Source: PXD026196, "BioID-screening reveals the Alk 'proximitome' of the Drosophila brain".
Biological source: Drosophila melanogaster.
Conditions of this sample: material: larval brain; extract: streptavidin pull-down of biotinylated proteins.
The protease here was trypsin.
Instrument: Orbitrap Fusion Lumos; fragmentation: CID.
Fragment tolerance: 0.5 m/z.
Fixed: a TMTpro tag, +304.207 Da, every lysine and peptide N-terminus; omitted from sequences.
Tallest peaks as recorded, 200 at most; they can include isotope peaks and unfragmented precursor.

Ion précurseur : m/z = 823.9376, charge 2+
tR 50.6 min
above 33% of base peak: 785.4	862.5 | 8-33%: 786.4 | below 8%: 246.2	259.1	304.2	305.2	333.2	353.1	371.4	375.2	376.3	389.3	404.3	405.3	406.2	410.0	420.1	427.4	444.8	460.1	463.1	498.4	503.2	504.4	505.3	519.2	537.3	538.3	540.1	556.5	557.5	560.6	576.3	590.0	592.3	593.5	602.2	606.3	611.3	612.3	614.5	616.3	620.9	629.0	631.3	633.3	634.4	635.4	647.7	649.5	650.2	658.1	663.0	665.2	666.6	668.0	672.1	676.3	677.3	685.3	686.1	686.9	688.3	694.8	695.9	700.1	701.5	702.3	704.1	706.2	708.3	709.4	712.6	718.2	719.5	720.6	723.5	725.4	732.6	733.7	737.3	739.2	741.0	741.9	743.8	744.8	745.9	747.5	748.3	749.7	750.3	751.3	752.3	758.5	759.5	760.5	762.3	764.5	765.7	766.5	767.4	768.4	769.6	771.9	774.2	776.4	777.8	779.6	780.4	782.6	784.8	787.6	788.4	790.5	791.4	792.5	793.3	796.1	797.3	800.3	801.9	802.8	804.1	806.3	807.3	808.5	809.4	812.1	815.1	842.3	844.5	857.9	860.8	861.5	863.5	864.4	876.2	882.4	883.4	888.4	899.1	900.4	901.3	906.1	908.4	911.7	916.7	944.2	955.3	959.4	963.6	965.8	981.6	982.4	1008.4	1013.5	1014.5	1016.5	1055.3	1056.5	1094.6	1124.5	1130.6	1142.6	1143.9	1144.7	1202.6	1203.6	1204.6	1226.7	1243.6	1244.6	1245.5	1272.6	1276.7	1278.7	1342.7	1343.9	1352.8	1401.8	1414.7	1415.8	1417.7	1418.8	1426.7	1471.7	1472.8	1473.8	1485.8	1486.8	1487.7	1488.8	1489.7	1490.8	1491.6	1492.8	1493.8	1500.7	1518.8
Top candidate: VTEIDPGQQEAR
Match probability: 0.99
Modified residues: only the fixed ones | Formula: C63[13C]7H116N18[15N]2O25 | Calculated monoisotopic mass: 1645.8596 Da | Error: +0.6 ppm | Share of listed intensity explained: 72% | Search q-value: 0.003 | Source protein: Tetratricopeptide repeat protein 1 (Ttc1, Q9VEV3) | Protein positions: 193-204 | Precursor neutral mass: 1645.861 Da | Order not fixed by the main ion series: T2-E3, P6-R12
Peak identities: y7 785.4, y8 900.4, y9 1013.5, y11 1243.6, b1 404.3, b3 634.4, b4 747.5, b5 862.5, p-H2O^2 815.1, b1 iso1 405.3, b3 iso1 635.4, b4 iso1 748.3, y7 iso1 786.4, b5 iso1 863.5, y8 iso1 901.3, y9 iso1 1014.5, y11 iso1 1244.6